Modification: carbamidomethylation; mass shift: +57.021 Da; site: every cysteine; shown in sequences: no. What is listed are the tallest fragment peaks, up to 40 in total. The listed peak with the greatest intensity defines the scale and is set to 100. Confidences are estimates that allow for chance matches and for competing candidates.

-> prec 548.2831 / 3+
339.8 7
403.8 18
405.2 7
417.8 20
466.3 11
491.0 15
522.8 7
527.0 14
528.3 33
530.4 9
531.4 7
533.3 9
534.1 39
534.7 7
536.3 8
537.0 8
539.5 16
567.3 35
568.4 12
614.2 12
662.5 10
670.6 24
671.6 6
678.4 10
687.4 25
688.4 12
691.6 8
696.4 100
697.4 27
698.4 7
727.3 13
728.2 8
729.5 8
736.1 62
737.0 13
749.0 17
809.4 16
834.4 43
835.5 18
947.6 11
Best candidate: (carb)-EMLRNFIETYRK (confidence 90%)
Molecular formula: C72H115N21O21S | Mass error: -1.4 ppm | Bonds covered: 9 of 11 | Order not shown by the fragments: R4-N5, Y10-R11
Labelled peaks: 405.2: y6++ | 417.8: b6++ | 466.3: y3 | 491.0: y11+++ | 567.3: y4 | 568.4: y4 iso1 | 614.2: y9++ | 670.6: y10++ | 678.4: y5-H2O | 687.4: b5 | 688.4: b5 iso1 | 696.4: y5 | 697.4: y5 iso1 | 736.1: y11++ | 749.0: b11++ | 809.4: y6 | 834.4: b6 | 835.5: b6 iso1 | 947.6: b7

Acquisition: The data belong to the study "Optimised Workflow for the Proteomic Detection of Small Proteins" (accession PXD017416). The sample was sourced from Bacillus subtilis subsp. subtilis str. 168. Sample details: strain: 168 trp+; material: cells; extract: Lys-C digest; method: LTQ Orbitrap Elite, CID. Fragmentation used: CID. Fragment m/z values are accurate only to about 0.5.